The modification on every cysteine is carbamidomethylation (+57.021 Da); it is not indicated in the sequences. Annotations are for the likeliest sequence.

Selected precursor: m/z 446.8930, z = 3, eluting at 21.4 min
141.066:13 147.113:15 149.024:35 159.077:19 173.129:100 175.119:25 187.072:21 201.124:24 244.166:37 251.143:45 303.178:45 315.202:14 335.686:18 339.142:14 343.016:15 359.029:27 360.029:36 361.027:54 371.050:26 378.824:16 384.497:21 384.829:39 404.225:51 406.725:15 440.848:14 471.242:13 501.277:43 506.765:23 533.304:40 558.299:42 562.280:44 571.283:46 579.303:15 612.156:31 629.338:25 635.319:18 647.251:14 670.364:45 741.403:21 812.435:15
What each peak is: 244.17 y2+; 147.11 y1+; 339.14 b3+; 315.20 y3+
Peptide call: SNHISQEEVAPK (confidence 90%)
Precursor mass error: -0.3 ppm; Matched intensity: 7%; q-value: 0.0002; Precursor neutral mass: 1337.657 Da; Order not fixed by the main ion series: S1-H3, I4-V9

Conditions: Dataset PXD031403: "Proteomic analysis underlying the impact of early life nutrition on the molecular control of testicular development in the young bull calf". The sample originates from Bos taurus. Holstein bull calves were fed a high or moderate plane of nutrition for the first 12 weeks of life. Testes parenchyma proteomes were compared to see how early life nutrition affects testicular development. The sample: material: testes parenchyma. Enzyme: trypsin. Instrument used: Q Exactive. Fragmentation used: HCD.